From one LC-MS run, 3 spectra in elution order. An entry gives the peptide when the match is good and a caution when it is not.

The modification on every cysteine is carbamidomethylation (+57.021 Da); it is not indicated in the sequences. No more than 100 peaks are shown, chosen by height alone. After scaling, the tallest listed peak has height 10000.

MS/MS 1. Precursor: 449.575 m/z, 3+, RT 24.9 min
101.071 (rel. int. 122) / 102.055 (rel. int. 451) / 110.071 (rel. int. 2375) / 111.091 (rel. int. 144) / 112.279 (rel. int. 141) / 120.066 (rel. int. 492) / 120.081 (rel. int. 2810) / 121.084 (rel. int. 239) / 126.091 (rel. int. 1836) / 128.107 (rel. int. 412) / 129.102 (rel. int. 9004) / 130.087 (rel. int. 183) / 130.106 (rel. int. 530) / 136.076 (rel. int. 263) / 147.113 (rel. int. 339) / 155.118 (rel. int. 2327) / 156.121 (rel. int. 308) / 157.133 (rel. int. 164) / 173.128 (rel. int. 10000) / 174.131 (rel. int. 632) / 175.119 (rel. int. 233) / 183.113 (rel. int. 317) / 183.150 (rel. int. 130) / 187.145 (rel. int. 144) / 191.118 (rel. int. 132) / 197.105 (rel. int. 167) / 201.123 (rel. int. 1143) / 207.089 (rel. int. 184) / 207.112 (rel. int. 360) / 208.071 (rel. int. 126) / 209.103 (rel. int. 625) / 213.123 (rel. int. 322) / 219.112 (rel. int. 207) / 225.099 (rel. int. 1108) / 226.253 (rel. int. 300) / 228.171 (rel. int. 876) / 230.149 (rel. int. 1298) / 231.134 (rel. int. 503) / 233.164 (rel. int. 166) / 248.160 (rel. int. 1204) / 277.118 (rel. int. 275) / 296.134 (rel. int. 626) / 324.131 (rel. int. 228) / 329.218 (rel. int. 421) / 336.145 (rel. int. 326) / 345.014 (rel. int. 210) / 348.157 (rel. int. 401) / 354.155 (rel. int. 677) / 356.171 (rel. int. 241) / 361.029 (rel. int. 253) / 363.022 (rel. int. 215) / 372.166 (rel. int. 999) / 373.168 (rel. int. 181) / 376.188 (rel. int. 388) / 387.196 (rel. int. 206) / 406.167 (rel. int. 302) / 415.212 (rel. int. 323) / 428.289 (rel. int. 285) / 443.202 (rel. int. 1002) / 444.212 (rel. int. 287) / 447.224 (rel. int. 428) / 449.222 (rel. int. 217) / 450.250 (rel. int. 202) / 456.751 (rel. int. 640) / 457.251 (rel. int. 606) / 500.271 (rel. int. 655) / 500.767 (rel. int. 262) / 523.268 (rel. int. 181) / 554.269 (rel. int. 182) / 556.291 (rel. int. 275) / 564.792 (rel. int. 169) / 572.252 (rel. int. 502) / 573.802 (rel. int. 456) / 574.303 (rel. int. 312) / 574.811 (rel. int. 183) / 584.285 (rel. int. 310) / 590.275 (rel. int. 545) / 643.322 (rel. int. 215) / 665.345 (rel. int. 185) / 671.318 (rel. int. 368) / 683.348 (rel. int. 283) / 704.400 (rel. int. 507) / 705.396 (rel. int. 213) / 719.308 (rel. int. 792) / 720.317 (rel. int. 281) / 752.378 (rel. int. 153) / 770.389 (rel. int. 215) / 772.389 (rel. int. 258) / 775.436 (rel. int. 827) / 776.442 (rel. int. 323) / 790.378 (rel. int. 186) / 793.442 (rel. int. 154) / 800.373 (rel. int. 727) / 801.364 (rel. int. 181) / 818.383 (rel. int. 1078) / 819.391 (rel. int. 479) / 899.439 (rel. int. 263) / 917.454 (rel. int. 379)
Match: none found

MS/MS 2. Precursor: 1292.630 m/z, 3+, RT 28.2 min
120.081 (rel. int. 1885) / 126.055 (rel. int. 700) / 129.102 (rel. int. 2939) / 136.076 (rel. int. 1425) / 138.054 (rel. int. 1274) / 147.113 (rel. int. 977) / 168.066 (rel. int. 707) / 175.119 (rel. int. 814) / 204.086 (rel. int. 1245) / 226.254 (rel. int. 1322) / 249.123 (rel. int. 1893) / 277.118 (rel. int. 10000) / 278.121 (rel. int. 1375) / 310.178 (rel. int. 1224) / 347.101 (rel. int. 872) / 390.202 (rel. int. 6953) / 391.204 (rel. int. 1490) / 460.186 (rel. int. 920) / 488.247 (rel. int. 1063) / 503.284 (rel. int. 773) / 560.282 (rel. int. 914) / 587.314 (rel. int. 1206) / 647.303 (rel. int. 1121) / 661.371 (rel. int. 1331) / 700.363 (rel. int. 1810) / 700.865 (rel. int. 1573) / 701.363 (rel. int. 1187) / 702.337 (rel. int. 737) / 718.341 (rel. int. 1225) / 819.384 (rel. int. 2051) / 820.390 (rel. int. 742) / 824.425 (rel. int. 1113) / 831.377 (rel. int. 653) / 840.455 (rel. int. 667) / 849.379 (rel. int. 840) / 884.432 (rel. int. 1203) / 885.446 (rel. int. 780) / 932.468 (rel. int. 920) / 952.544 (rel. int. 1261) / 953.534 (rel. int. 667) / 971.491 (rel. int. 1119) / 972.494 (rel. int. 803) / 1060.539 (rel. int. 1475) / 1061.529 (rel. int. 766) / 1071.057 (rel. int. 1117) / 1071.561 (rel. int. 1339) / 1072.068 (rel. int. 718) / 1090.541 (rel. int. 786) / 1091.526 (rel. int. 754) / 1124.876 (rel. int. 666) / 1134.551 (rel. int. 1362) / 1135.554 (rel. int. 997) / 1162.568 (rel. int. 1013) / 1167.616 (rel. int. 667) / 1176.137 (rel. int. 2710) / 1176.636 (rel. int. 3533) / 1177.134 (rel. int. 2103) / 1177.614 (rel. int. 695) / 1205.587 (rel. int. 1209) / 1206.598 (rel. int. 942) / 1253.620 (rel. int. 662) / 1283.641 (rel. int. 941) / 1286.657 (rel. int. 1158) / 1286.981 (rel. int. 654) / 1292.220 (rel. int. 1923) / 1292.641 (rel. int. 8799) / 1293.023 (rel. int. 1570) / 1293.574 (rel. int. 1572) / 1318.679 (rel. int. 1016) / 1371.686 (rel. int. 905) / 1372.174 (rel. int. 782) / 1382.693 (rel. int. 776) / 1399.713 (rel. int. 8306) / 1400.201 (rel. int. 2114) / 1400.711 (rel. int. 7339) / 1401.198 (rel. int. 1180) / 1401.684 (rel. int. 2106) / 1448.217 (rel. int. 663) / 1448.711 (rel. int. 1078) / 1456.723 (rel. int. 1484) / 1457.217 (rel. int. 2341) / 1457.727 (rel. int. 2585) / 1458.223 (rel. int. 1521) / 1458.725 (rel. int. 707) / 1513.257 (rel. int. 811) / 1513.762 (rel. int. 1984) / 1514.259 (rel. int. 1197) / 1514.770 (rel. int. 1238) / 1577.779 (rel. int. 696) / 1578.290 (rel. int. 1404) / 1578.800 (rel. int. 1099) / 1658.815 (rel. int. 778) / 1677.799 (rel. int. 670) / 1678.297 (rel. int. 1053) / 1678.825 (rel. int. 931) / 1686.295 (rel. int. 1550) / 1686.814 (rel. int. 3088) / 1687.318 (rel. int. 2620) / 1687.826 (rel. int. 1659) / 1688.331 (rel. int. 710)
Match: FELLGCELNGCTEPLGLKDNTIPNKQITASSYYK via the M+2 peak
ID confidence: 80%
Also possible: FELLGCELN[+0.9840]GCTEPLGLKDNTIPNKQITASSYYK via the M+1 peak 5%
Assignments under the best match: imm. F at 120.081, y1-H2O at 129.102, imm. Y at 136.076, y1 at 147.113, a2 at 249.123, b2 at 277.118, b2+i at 278.121, y2 at 310.178, int. GCE at 347.101, b3 at 390.202, b3+i at 391.204, int. LGCE at 460.186, b4 at 503.284, y4 at 560.282, y5 at 647.303, y12^2 at 700.363, y12^2+i at 700.865, y12^2+2i at 701.363, b6-H2O at 702.337, y6 at 718.341, y7 at 819.384, y7+i at 820.390, b7-H2O at 831.377, b7 at 849.379, y8 at 932.468, y9 at 1060.539, y19^2 at 1071.057, y19^2+i at 1071.561, y19^2+2i at 1072.068, y21-NH3^2 at 1167.616, y21^2 at 1176.137, y21^2+i at 1176.636, y21^2+2i at 1177.134, y12-NH3 at 1382.693, y12 at 1399.713, y12+i at 1400.711, y26-NH3^2 at 1448.217, y26-NH3^2+i at 1448.711, y26^2 at 1456.723, y26^2+i at 1457.217, y26^2+2i at 1457.727, y26^2+3i at 1458.223, y27^2 at 1513.257, y27^2+i at 1513.762, y27^2+2i at 1514.259, y27^2+3i at 1514.770, y28^2 at 1577.779, y28^2+i at 1578.290, y28^2+2i at 1578.800, y30-NH3^2 at 1677.799, y30-NH3^2+i at 1678.297, y30^2 at 1686.295

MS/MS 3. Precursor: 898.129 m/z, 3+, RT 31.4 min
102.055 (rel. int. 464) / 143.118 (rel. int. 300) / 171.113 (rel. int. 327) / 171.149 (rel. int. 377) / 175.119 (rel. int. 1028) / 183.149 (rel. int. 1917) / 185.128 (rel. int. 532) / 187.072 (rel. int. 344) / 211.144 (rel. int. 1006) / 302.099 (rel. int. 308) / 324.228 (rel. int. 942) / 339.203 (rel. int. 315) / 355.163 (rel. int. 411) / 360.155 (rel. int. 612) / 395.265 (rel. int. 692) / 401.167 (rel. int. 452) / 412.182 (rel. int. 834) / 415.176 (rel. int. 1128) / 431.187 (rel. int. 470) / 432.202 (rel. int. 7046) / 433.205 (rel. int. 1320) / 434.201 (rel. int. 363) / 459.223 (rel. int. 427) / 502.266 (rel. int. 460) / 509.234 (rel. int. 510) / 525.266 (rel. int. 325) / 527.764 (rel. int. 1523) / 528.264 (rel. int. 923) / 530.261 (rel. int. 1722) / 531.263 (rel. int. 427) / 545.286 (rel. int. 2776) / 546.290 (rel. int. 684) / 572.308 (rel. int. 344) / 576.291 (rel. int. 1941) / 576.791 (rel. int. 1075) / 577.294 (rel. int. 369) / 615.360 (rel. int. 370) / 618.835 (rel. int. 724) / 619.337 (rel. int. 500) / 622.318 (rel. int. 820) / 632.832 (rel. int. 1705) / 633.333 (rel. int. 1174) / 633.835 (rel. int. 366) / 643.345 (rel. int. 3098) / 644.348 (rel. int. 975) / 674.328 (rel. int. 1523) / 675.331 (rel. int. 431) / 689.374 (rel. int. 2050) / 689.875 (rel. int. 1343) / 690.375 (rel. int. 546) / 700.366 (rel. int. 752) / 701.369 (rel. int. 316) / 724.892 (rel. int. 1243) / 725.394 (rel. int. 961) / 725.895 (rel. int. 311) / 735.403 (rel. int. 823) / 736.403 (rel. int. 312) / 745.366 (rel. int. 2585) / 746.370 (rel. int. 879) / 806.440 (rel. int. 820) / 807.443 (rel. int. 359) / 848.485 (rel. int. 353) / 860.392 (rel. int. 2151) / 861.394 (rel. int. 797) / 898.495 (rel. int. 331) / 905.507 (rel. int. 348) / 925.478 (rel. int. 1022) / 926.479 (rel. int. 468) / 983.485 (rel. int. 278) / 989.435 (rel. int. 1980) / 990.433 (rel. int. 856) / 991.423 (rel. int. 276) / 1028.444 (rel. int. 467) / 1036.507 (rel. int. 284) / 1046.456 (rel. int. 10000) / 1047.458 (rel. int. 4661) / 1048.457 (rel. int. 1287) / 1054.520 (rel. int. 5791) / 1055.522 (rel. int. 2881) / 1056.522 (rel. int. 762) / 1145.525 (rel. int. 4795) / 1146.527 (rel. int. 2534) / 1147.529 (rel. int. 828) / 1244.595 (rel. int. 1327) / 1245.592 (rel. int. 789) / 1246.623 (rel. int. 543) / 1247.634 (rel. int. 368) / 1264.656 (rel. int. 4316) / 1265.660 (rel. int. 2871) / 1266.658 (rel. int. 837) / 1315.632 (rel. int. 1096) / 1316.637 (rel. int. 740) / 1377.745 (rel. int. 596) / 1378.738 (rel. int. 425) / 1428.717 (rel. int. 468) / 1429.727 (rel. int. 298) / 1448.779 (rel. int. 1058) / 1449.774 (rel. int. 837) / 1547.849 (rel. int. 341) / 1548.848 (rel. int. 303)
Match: APFDVIGPQEPILAVVGEDAELPCR
ID confidence: 95%
PTMs: only the fixed ones
Cleavages seen: 17 of 24
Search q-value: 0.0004
Peptide ends: one end was not made by the enzyme
Residues whose order the peaks leave open: A1-V5, P8-Q9, P11-I12, P23-C24
Assignments: imm. E at 102.055, int. IG-CO at 143.118, int. IG at 171.113, y1 at 175.119, int. PI-CO at 183.149, int. LA at 185.128, int. GE at 187.072, int. PI at 211.144, int. GED at 302.099, int. PIL at 324.228, int. PQE at 355.163, int. PFD at 360.155, int. PILA at 395.265, int. VGED at 401.167, int. GPQE at 412.182, y3-NH3 at 415.176, y3 at 432.202, y3+i at 433.205, int. PFDV at 459.223, a5 at 502.266, b5 at 530.261, b5+i at 531.263, y4 at 545.286, y4+i at 546.290, int. PFDVI at 572.308, b6 at 643.345, b6+i at 644.348, y5 at 674.328, y5+i at 675.331, b7 at 700.366, b7+i at 701.369, y6 at 745.366, y6+i at 746.370, y7 at 860.392, y7+i at 861.394, b9 at 925.478, b9+i at 926.479, y8 at 989.435, y8+i at 990.433, y9-H2O at 1028.444, b10-H2O at 1036.507, y9 at 1046.456, y9+i at 1047.458, y9+2i at 1048.457, b10 at 1054.520, b10+i at 1055.522, b10+2i at 1056.522, y10 at 1145.525, y10+i at 1146.527, y10+2i at 1147.529, y11 at 1244.595, y11+i at 1245.592, b12 at 1264.656, b12+i at 1265.660, b12+2i at 1266.658, y12 at 1315.632, y12+i at 1316.637, b13 at 1377.745, b13+i at 1378.738, y13 at 1428.717, y13+i at 1429.727, b14 at 1448.779, b14+i at 1449.774, b15 at 1547.849, b15+i at 1548.848

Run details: Digestion: trypsin. Note that the instrument was Orbitrap Exploris 480.